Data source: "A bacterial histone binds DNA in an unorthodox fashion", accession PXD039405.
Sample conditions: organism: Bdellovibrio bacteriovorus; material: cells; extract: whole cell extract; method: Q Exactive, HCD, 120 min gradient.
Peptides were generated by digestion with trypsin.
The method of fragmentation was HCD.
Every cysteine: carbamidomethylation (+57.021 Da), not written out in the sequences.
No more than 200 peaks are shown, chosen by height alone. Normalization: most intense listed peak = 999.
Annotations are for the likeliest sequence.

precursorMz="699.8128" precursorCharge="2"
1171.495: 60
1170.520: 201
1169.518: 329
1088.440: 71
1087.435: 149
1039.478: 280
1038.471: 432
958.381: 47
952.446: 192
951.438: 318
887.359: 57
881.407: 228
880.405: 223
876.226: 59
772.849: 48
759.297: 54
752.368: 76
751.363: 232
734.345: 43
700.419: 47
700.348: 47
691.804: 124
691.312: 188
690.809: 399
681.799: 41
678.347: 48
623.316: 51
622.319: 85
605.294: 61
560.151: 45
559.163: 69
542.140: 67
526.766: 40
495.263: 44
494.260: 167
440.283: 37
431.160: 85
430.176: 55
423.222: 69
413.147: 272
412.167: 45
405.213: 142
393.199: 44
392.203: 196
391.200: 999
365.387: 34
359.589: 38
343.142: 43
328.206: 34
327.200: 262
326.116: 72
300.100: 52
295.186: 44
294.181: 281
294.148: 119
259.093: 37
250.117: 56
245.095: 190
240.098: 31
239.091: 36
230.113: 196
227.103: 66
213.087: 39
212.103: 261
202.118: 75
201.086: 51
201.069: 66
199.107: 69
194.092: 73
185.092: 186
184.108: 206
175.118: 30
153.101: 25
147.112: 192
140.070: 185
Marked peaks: 147.112: y1 | 294.181: y2 | 423.222: y3 | 494.260: y4 | 622.319: y5 | 751.363: y6 | 880.405: y7 | 951.438: y8 | 1038.471: y9 | 1169.518: y10 | 230.113: b2 | 405.213: y3-H2O | 605.294: y5-NH3 | 212.103: b2-H2O | 213.087: b2-NH3 | 343.142: b3-H2O | 430.176: b4-H2O | 431.160: b4-NH3 | 759.297: b7-H2O | 887.359: b8-H2O | 958.381: b9-H2O | 1087.435: b10-H2O | 202.118: a2 | 690.809: precursor-H2O++ | 201.086: int. AE | 259.093: int. EE | 295.186: y2 13C | 495.263: y4 13C | 691.312: precursor-H2O++ 13C | 752.368: y6 13C | 881.407: y7 13C | 952.446: y8 13C | 1039.478: y9 13C | 1088.440: b10-H2O 13C | 1170.520: y10 13C
Best hit: QTMSAEEQAEFK
Estimated probability: 99%
PTMs: none; Precursor error: -1.6 ppm; Intensity explained: 56%; Bonds covered: 10 of 11; From protein: Methylcrotonoyl-CoA carboxylase (B9G79_01620, A0A1Z3N4F4); Species: Bdellovibrio bacteriovorus; Order not shown by the fragments: Q1-T2